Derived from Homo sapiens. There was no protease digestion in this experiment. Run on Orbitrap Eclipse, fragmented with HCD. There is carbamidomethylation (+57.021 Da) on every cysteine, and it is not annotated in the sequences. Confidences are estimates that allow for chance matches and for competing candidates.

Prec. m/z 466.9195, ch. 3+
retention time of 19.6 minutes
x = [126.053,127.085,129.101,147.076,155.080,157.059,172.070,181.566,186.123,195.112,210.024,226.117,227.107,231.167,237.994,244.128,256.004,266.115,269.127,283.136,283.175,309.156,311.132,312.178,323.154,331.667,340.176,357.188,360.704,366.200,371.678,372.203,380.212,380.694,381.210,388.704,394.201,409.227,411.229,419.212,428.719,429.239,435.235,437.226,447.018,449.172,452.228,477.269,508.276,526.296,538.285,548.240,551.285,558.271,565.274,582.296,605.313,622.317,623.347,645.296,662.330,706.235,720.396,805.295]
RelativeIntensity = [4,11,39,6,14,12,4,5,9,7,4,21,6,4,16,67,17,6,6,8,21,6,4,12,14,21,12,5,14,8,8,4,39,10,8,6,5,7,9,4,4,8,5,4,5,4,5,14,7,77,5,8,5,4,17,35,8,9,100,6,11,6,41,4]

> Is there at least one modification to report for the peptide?
None.

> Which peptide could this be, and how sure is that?
GNKPQGPPPPGKPQ [0.99]

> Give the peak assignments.
int. GP-CO 127.085
y1 147.076
int. GP 155.080
b2 172.070
int. GK 186.123
int. PP 195.112
y2-H2O 226.117
y2 244.128
b3-NH3 283.136
int. PGK 283.175
y6++ 312.178
b7-NH3++ 331.667
b7++ 340.176
y7++ 360.704
b8++ 388.704
y8++ 409.227
y4-H2O 411.229
b9-NH3++ 428.719
y4 429.239
b9++ 437.226
y5 526.296
b6-NH3 565.274
b6 582.296
y6 623.347
b7-NH3 662.330
y7 720.396

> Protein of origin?
Basic salivary proline-rich protein 2 (PRB2, P02812), residues 86 to 99; the same sequence is also encoded elsewhere (other genes: 2).

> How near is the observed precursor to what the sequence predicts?
The error is -3.5 ppm relative to the theoretical m/z of 466.9211.

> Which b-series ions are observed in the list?
b2, b6, b7, b8 and b9.